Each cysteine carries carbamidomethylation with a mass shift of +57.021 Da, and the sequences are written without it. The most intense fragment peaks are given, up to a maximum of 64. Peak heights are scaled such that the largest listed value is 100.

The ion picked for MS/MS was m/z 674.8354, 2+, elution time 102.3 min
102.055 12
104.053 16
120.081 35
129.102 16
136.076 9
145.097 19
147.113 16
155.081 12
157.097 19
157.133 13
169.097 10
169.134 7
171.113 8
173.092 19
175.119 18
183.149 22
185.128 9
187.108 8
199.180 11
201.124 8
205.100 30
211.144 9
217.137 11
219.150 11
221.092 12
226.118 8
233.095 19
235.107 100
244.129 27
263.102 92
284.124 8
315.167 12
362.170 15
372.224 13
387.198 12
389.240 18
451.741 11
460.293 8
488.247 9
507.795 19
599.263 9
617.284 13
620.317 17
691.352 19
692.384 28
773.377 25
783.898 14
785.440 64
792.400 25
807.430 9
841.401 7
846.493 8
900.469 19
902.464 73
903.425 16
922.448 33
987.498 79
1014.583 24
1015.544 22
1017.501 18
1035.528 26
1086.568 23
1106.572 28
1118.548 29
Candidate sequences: {"DFVSDPDAILEK": "very strong, 99%"}
Monoisotopic mass: 1347.6558 Da | Mass error: +0.3 ppm | Matched intensity: 37% | Bond coverage: 6 of 11
Peak identities:
- y1, 147.11
- y3, 389.24
- y7, 785.44
- y8, 900.47
- y9, 987.50
- y10, 1086.57
- b2, 263.10
- b3, 362.17
- y1-H2O, 129.10
- a2, 235.11
- int. PDA, 284.12
- imm(E), 102.06
- imm(F), 120.08

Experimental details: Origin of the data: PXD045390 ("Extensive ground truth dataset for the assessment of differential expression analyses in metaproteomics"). Proteins were cut into peptides with trypsin. The instrument was Orbitrap Exploris 480, and the fragmentation method was HCD.